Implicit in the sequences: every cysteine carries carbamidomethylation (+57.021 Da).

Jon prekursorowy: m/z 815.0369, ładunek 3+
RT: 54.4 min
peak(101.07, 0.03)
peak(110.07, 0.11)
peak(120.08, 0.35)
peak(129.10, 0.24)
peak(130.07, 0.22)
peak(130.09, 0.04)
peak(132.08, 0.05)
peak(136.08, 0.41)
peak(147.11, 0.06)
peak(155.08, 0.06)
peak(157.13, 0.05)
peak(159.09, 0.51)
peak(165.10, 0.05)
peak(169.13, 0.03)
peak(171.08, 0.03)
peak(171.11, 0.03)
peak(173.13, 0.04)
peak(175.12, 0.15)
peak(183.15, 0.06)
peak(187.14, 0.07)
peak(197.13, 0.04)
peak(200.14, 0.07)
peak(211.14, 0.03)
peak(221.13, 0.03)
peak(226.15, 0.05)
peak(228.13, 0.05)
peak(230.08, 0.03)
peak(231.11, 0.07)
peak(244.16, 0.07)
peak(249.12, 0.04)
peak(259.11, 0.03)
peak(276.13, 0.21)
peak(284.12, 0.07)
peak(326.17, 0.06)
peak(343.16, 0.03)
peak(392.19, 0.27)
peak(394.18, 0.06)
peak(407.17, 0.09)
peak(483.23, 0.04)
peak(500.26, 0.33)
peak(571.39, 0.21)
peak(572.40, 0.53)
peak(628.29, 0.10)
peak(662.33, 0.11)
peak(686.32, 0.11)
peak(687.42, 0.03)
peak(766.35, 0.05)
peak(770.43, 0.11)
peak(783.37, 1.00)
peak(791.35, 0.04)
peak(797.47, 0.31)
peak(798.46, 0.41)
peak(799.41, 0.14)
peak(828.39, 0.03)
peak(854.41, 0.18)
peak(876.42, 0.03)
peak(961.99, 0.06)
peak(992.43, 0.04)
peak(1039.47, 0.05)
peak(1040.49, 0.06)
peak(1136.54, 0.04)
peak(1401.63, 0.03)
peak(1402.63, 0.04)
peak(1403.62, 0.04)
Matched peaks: y1 +R at 175.12, y4 +PNN at 500.26, y6 +GE at 686.32, y7 +P at 783.37, y7(2+) at 392.19, y8 +A at 854.41, y9 +W at 1040.49, b2 +FT at 249.12, b10 at 1039.47, b13 +YSN at 1403.62, y4-NH3 at 483.23, y7-NH3 at 766.35, b2-H2O at 231.11, b3-H2O at 394.18, a2 at 221.13, int PG at 155.08, int PGE at 284.12, imm F at 120.08, imm Y at 136.08, imm W at 159.09
Possible sequences:
- FTYPTGGSLDYSNWAPGEPNNR (0.90)
PTMs: none
Molecular formula: C109H151N29O36
Monoisotopic mass: 2442.0877 Da
Error: +0.5 ppm
Explained intensity: 48%
Backbone bonds with an ion: 8 of 21
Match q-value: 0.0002

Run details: The digesting enzyme was trypsin. For these measurements the instrument was Q Exactive HF-X.